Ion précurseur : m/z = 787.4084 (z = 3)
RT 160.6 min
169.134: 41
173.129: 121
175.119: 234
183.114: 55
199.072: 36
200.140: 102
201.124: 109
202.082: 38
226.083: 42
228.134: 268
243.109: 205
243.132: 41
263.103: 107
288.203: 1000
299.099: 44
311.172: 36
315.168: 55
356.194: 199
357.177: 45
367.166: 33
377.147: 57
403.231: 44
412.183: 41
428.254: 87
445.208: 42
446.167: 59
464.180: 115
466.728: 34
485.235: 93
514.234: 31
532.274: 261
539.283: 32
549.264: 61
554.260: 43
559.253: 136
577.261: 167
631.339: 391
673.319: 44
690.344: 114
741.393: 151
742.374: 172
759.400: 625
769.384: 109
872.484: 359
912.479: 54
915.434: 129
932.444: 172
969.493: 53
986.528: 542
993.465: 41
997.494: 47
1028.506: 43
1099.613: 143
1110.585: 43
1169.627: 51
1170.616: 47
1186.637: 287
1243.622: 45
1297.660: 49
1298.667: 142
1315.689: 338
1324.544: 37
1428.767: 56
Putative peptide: FDNSLINQIESLNIQVEDIR
Posterior probability: 0.99
Modified residues: none | Bonds covered: 17 of 19 | Protein match: Lysyl oxidase homolog 2 (Loxl2, P58022) | Protein positions: 171-190 | Taxon: Mus musculus | Neutral mass: 2359.203 Da | Residues whose order the peaks leave open: F1-D2, N7-Q8
Ion assignments: 175.12 is y1 +R, 288.20 is y2 +I, 403.23 is y3 +D, 532.27 is y4 +E, 631.34 is y5 +V, 759.40 is y6 +Q, 872.48 is y7 +I, 986.53 is y8 +N, 1099.61 is y9 +L, 1186.64 is y10 +S, 1315.69 is y11 +E, 1428.77 is y12 +I, 263.10 is b2 +FD, 377.15 is b3 +N, 464.18 is b4 +S, 577.26 is b5 +L, 690.34 is b6 +I, 932.44 is b8 +NQ, 741.39 is y6-H2O, 742.37 is y6-NH3, 969.49 is y8-NH3, 1169.63 is y10-NH3, 1297.66 is y11-H2O, 1298.67 is y11-NH3, 446.17 is b4-H2O, 559.25 is b5-H2O, 673.32 is b6-NH3, 1028.51 is b9-NH3, 549.26 is a5, 173.13 is int SL-CO, 183.11 is int SL-H2O, 200.14 is int IN-CO, 201.12 is int SL, 202.08 is int NS, 228.13 is int IN, 243.11 is int NQ, 243.13 is int IE, 315.17 is int NSL, 356.19 is int INQ, 357.18 is int QVE, 485.24 is int NQIE

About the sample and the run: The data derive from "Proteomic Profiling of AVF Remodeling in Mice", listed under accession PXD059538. Sample organism: Mus musculus. Conditions of this sample: material: inferior vena cava tissue; time: postoperative day 7. The proteins were cleaved with trypsin. Spectra were acquired on Q Exactive HF.